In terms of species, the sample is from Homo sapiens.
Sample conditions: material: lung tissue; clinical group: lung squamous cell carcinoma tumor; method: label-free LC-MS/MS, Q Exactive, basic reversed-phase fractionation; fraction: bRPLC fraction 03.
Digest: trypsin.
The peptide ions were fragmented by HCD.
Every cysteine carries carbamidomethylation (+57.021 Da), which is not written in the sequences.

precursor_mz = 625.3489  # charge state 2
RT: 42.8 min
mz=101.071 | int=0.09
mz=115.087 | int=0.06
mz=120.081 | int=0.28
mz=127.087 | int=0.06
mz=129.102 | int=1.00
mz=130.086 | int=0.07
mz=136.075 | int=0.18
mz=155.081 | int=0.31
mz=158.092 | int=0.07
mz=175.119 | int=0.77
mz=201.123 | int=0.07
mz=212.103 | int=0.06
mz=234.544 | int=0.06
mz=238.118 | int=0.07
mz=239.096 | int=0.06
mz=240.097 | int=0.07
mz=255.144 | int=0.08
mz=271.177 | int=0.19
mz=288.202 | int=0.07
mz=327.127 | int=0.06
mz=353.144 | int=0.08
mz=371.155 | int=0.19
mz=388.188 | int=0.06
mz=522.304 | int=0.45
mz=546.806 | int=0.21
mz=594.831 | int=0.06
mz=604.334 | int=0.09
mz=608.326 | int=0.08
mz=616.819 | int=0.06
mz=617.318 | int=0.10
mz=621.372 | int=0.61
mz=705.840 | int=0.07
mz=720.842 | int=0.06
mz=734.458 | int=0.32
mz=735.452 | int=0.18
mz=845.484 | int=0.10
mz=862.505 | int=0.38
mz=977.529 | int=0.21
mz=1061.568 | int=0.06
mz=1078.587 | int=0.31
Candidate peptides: {"(carb)-KTDQLVSFLR": "99%"}
Elemental formula: C55H92N16O17
Calculated mass: 1248.6826 Da
Precursor mass error: +0.5 ppm
Backbone bonds with an ion: 8 of 9
Protein match: Serine/threonine-protein phosphatase 6 regulatory subunit 1 (PPP6R1, Q9UPN7)
Location: 135-144
Species: Homo sapiens
Measured neutral mass: 1248.683 Da
Residues the ladder does not order: S7-F8
Interpreted peaks: 101.071 = immonium Q, 120.081 = immonium F, 158.092 = y1-NH3, 175.119 = y1, 255.144 = b2-H2O, 271.177 = y2-NH3, 288.202 = y2, 371.155 = b3-NH3, 388.188 = b3, 522.304 = y4, 604.334 = y5-NH3, 621.372 = y5, 734.458 = y6, 845.484 = y7-NH3, 862.505 = y7, 977.529 = y8, 1061.568 = y9-NH3, 1078.587 = y9